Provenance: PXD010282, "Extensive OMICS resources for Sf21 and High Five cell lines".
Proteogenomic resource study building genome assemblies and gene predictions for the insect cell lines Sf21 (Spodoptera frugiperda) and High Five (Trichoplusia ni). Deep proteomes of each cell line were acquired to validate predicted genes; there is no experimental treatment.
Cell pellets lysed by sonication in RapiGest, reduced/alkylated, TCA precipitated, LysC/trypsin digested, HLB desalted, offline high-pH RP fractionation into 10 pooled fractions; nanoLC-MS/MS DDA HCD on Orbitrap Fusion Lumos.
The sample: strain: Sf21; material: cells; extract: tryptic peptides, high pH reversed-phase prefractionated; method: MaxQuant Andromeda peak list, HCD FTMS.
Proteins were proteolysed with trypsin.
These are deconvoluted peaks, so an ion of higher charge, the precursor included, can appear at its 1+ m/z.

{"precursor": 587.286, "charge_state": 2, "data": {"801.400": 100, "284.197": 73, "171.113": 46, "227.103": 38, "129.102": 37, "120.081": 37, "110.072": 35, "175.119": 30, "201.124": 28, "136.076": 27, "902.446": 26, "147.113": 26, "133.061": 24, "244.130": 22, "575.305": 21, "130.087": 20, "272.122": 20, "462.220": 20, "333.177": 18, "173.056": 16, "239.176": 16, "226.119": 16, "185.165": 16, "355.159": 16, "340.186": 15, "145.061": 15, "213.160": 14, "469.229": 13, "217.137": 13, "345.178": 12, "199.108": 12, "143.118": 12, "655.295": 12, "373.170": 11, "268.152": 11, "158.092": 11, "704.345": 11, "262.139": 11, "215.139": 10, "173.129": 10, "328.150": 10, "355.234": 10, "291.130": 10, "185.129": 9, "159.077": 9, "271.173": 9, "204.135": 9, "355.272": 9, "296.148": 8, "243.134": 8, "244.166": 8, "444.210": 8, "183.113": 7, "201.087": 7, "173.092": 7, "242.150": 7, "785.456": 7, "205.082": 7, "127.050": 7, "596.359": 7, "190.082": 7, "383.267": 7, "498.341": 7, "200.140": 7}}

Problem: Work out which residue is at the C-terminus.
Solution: K, that is, lysine.

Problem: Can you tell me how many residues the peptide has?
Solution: Length: 11 residues.

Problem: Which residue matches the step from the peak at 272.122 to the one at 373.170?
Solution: gap=101.048; residue=threonine (T); residue mass=101.048

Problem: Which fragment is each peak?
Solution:
801.400,y7
129.102,y1-H2O
902.446,y8
147.113,y1
244.130,a3
575.305,y5
130.087,y1-NH3
272.122,b3
462.220,y4
333.177,y3
173.056,b2
355.159,b4-H2O
340.186,int PEI
145.061,a2
469.229,int PEIE
345.178,a4
655.295,int PEIEAD
373.170,b4
704.345,y6
262.139,y2
328.150,int TPE
444.210,y4-H2O

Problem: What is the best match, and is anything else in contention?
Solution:
#1 N[Deamidated]GVTPEIEADK [secure]

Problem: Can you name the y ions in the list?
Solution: y1, y2, y3, y4, y5, y6, y7 and y8.

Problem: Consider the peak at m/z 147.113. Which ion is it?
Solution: mz=147.113; ion=y1; description=the last residue (K), charge 1+